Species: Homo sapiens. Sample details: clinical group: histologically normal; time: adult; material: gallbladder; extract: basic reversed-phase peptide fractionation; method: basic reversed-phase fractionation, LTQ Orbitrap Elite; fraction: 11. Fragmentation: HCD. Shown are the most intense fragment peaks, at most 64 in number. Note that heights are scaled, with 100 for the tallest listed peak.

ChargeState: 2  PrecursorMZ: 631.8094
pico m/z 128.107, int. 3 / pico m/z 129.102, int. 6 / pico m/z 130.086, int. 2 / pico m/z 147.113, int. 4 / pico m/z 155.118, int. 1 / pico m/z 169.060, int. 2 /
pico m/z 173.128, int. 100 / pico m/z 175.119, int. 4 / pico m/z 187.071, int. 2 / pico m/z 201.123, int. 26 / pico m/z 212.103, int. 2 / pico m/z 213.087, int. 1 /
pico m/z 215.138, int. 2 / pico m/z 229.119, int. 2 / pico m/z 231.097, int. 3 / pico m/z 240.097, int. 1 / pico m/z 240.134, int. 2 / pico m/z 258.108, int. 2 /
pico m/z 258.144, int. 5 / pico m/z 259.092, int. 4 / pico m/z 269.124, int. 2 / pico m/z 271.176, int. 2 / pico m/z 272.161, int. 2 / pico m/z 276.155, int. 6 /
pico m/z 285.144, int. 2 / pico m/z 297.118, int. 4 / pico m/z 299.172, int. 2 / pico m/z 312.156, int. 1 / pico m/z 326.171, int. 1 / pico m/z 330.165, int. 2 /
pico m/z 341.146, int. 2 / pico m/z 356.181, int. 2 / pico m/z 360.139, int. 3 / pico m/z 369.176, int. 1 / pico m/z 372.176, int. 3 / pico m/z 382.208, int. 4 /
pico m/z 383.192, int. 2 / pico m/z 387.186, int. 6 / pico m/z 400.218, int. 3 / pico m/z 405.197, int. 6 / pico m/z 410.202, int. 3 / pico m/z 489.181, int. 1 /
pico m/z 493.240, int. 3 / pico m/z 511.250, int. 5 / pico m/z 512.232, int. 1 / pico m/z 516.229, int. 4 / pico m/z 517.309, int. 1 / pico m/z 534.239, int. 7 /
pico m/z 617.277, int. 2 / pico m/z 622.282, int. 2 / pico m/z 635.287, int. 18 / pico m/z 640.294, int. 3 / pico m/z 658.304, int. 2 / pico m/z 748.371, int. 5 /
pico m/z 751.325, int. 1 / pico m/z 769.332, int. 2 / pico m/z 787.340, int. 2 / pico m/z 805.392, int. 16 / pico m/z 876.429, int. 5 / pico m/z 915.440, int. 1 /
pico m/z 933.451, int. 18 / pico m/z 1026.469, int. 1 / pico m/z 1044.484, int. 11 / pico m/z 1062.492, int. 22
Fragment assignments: {"y1+": 147.113, "y2+": 276.155, "y3+": 405.197, "y4+": 534.239, "y5+": 635.287, "y6+": 748.371, "y7+": 805.392, "y8+": 876.429, "y9+": 933.451, "y10+": 1062.492, "b2+": 201.123, "b3+": 330.165, "b4+": 387.186, "y1-H2O+": 129.102, "y1-NH3+": 130.086, "y2-H2O+": 258.144, "y4-H2O+": 516.229, "y5-H2O+": 617.277, "y9-H2O+": 915.440, "y10-H2O+": 1044.484, "b3-H2O+": 312.156, "b4-H2O+": 369.176, "a2+": 173.128, "internal-EG-H2O": 169.060, "internal-EG": 187.071, "internal-TE-H2O": 213.087, "internal-LT": 215.138, "internal-VE": 229.119, "internal-TE": 231.097, "internal-EGA-H2O": 240.097, "internal-EGA": 258.108, "internal-EE": 259.092, "internal-GLT": 272.161, "internal-GAGL": 299.172, "internal-TEE": 360.139, "internal-TEEQ[Deamidated]": 489.181}
Interpretation: TVEGAGLTEEQ[Deamidated]K (prob. 0.99)
Modifications: deamidation on Q11
Calculated monoisotopic mass: 1261.6038 Da
Error: +0.4 ppm
From protein: Protein-glutamine gamma-glutamyltransferase 2 (TGM2, P21980)
Position in protein: 623-634
Species: Homo sapiens
Neutral mass: 1261.604 Da
Order not shown by the fragments: T1-V2